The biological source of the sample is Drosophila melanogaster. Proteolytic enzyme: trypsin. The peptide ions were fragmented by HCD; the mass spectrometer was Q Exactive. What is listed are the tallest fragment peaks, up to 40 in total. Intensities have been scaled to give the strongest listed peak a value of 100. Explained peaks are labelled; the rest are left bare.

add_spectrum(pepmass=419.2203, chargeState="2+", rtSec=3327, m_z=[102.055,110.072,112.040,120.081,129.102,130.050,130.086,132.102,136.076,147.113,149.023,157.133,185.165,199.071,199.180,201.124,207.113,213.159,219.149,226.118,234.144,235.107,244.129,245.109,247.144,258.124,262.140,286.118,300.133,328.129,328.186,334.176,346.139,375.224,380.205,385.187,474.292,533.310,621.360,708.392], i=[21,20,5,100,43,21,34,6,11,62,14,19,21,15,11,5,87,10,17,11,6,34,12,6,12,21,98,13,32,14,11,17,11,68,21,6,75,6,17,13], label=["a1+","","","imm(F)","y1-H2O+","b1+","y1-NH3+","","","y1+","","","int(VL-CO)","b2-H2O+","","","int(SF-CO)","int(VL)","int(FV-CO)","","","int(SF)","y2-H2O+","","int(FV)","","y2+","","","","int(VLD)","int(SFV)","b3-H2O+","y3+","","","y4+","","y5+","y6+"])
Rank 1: (ac)-SSFVLDK (confidence 99%)
Elemental formula: C38H60N8O13
Calculated monoisotopic mass: 836.4280 Da
Error: -2.3 ppm
Share of listed intensity explained: 78%
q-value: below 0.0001
Source protein: FACT complex subunit spt16 (dre4, Q8IRG6)
Location: 2-8
Precursor neutral mass: 836.426 Da
Residues whose order the peaks leave open: none